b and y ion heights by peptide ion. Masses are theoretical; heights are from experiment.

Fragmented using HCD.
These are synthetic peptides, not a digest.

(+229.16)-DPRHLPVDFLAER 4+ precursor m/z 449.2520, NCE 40
175.12	0.31 = y1
299.68	0.03 = b3^2
304.16	0.07 = y2
345.20	1.00 = b1
368.21	0.11 = b4^2
375.20	0.42 = y3
424.75	0.10 = b5^2
442.25	0.05 = b2
473.28	0.04 = b6^2
488.28	0.21 = y4
522.81	0.03 = b7^2
580.32	0.26 = b8^2
598.35	0.03 = b3
635.35	0.11 = y5
750.38	0.09 = y6
849.45	0.03 = y7

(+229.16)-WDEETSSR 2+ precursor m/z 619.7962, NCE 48
175.12	1.00 = y1
262.15	0.18 = y2
349.18	0.14 = y3
416.25	0.20 = b1
450.23	0.34 = y4
531.28	0.76 = b2
579.27	0.17 = y5
660.32	0.52 = b3
708.32	0.37 = y6
789.36	0.27 = b4
823.34	0.11 = y7
890.41	0.04 = b5

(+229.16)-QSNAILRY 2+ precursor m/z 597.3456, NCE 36
182.08	0.05 = y1
338.18	0.05 = y2
358.23	0.21 = b1
445.26	0.06 = b2
451.27	0.04 = y3
506.81	0.16 = b7^2
559.30	0.32 = b3
564.35	0.04 = y4
630.34	1.00 = b4
635.39	0.05 = y5
743.42	0.62 = b5
749.43	0.06 = y6
836.46	0.24 = y7
856.51	0.23 = b6

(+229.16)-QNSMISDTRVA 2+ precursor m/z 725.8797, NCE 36
189.12	0.03 = y2
345.22	0.02 = y3
358.23	0.14 = b1
446.27	1.00 = y4
472.27	0.07 = b2
559.30	0.10 = b3
561.30	0.02 = y5
631.82	0.10 = b9^2
648.33	0.02 = y6
690.34	0.22 = b4
761.42	0.02 = y7
803.43	0.11 = b5
890.46	0.04 = b6
892.46	0.02 = y8
979.49	0.03 = y9
1005.49	0.26 = b7
1093.53	0.04 = y10
1106.53	0.02 = b8

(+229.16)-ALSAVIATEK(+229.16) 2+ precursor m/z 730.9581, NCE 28
376.28	1.00 = y1
671.43	0.33 = b5
677.40	0.33 = y4
784.51	0.33 = b6
790.49	0.33 = y5

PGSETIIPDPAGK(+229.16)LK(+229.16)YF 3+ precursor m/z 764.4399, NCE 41
155.08	0.31 = b2
166.09	0.03 = y1
242.11	0.25 = b3
329.15	0.01 = y2
371.16	0.26 = b4
472.20	0.15 = b5
578.88	0.02 = y5^2
585.29	0.07 = b6
607.39	0.09 = y6^2
642.91	0.05 = y7^2
686.41	0.10 = y3
691.43	1.00 = y8^2
748.95	0.04 = y9^2
797.47	0.18 = y10^2
799.49	0.07 = y4
854.02	0.03 = y11^2
1213.77	0.03 = y6
1284.81	0.02 = y7
1381.86	0.07 = y8
1593.94	0.02 = y10

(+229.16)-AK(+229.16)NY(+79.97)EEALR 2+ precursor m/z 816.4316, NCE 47
175.12	1.00 = y1
288.20	0.13 = y2
301.21	0.32 = b1
359.24	0.37 = y3
488.28	0.25 = y4
572.79	0.09 = b5^2
637.32	0.14 = b6^2
658.47	0.08 = b2
772.51	0.11 = b3
860.35	0.04 = y6
974.40	0.07 = y7